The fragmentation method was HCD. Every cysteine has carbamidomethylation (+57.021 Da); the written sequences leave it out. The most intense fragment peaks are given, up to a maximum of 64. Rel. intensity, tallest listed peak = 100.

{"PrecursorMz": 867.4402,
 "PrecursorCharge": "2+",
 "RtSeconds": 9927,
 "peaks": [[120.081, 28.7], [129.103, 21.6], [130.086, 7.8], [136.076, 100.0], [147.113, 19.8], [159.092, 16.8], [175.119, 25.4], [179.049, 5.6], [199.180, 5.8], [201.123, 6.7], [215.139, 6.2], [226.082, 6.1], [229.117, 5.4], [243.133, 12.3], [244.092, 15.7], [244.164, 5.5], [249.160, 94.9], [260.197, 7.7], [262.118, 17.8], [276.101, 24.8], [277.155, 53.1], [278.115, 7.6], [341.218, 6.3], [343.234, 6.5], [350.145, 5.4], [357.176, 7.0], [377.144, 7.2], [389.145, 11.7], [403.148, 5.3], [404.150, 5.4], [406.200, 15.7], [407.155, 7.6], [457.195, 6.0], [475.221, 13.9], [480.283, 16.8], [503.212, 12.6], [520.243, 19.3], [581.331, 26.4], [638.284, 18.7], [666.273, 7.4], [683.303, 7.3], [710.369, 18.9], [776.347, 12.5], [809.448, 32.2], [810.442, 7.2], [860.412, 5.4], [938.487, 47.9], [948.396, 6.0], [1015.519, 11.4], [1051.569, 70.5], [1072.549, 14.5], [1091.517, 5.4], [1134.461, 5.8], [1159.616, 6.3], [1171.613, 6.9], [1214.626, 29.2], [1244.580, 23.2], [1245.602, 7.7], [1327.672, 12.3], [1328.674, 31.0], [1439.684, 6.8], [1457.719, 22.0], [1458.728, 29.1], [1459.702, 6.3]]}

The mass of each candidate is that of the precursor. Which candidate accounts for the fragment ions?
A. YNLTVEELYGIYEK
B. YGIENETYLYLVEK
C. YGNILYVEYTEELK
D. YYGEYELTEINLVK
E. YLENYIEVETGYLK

Chosen: E (YLENYIEVETGYLK). Matched b and y ions: 3 for A, 2 for B, 2 for C, 1 for D and 15 for E.

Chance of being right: 0.99
Peaks accounted for:
129.10 → y1-H2O
130.09 → y1-NH3
136.08 → Imm-Y
147.11 → y1
201.12 → int. EV-CO
215.14 → int. LE-CO
226.08 → int. EN-H2O
229.12 → int. EV
243.13 → int. LE
244.09 → int. EN
249.16 → a2
260.20 → y2
277.16 → b2
278.12 → int. NY
357.18 → int. LEN
389.15 → int. ENY-H2O
406.20 → b3
407.16 → int. ENY
480.28 → y4
503.21 → b4-NH3
520.24 → b4
581.33 → y5
666.27 → b5-NH3
683.30 → b5
710.37 → y6
809.45 → y7
938.49 → y8
1051.57 → y9
1214.63 → y10
1328.67 → y11
1457.72 → y12
1458.73 → y12 M+1